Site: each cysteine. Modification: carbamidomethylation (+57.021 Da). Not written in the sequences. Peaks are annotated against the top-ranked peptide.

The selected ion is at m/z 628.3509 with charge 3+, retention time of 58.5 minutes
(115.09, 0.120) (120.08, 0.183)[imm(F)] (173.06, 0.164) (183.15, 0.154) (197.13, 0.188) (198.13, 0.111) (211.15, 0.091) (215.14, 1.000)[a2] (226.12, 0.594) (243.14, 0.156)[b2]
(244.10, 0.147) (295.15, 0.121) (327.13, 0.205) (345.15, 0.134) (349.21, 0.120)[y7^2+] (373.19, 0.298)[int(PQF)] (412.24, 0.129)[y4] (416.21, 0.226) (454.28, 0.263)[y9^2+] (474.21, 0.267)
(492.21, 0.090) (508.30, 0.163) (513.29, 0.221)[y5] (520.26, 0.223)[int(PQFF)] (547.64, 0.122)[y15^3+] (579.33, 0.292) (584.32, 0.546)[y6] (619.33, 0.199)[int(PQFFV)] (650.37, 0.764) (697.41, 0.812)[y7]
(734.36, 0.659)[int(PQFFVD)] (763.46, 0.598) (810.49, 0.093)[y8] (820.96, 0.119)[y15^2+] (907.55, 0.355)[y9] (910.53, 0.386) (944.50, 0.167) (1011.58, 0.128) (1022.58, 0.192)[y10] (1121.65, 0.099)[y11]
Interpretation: EIPQFFVDPIIATHAGK (0.99)
Mass error: +17.0 ppm | Share of listed intensity explained: 53% | Bond coverage: 9 of 16 | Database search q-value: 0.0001

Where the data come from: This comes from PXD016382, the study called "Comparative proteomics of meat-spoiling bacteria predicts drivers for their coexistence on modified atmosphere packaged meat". Recorded for this sample: material: bacterial cells; medium: meat simulation medium; time: exponential growth phase. Cleaved with trypsin. Spectra were recorded on Q Exactive HF-X using HCD fragmentation.